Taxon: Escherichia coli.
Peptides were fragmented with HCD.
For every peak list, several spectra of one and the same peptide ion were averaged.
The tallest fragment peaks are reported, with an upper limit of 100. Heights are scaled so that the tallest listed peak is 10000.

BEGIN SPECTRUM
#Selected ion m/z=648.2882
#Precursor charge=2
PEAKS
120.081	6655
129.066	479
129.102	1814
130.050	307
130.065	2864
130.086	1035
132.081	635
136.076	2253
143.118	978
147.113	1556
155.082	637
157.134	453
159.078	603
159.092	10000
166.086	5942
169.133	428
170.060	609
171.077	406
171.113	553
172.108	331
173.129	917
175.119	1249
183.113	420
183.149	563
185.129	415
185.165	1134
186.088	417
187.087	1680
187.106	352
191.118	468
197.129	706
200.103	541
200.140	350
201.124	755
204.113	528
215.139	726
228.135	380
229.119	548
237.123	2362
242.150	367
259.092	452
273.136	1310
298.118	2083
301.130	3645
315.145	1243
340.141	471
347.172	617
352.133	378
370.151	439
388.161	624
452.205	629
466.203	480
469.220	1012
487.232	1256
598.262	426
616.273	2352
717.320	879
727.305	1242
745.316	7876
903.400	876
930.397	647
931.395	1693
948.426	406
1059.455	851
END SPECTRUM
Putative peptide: HYSVEEWQAF
Estimated probability: 99%
Alternatives: none in contention
PTMs: none
Explained intensity: 67%
Protein: GMP reductase (guaC, P60560)
Protein positions: 78-87
Organism: Escherichia coli
Assigned peaks: immonium W (159.092); b6 (745.316); immonium F (120.081); y1 (166.086); b2 (301.130); y2 (237.123); b5 (616.273); immonium Y (136.076); b7 (931.395); a2 (273.136); b4 (487.232); internal WQ (315.145); b6-H2O (727.305); b4-H2O (469.220); a6 (717.320); a7 (903.400); b8 (1059.455); internal VE-CO (201.124); b3 (388.161); y3-H2O (347.172); internal VE (229.119); internal QA (200.103); b7^2+ (466.203); internal EE (259.092); b3-H2O (370.151); b5-H2O (598.262); internal SV (187.106); internal QA-CO (172.108)